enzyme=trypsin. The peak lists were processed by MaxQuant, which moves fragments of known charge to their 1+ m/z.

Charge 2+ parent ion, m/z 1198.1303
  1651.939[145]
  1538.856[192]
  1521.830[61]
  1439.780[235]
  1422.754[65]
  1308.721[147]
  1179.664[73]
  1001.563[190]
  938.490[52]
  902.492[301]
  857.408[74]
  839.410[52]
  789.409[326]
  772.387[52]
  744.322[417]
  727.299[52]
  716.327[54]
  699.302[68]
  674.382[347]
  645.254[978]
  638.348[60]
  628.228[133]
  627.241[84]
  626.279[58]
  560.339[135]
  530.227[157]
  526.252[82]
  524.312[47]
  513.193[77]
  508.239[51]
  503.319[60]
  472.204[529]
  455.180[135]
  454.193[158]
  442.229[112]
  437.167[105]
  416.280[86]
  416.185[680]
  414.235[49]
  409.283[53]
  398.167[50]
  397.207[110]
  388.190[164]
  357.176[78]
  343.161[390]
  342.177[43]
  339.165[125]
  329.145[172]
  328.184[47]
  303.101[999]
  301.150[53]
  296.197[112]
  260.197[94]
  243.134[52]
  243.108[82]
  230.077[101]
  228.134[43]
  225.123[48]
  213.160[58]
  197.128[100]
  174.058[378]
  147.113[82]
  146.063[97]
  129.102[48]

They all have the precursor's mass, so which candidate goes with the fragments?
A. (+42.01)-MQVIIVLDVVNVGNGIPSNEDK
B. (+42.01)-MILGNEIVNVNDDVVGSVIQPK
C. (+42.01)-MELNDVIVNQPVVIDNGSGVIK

Chosen: C ((+42.01)-MELNDVIVNQPVVIDNGSGVIK).

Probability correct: 99%
Matched peaks:
y1-H2O	129.102
a1	146.063
y1	147.113
b1	174.058
internal PV	197.128
internal VI	213.160
internal EL-H2O	225.123
internal LN	228.134
internal ND	230.077
internal NQ	243.108
internal EL	243.134
y2	260.197
internal PVV	296.197
internal GSGV	301.150
b2	303.101
internal DVI	328.184
internal NDV	329.145
internal ELN-H2O	339.165
internal VNQ	342.177
internal LND	343.161
internal ELN	357.176
a3	388.190
internal PVVI	409.283
b3	416.185
internal LNDV	442.229
internal ELND	472.204
y5	503.319
b4	530.227
y6	560.339
b5-H2O	627.241
b5-NH3	628.228
internal PVVIDN	638.348
b5	645.254
y7	674.382
a6	716.327
b6-NH3	727.299
b6	744.322
y8-NH3	772.387
y8	789.409
b7	857.408
y9	902.492
y10	1001.563
y12-H2O	1179.664
y13-NH3	1308.721
y14-NH3	1422.754
y14	1439.780
y15-NH3	1521.830
y15	1538.856
y16	1651.939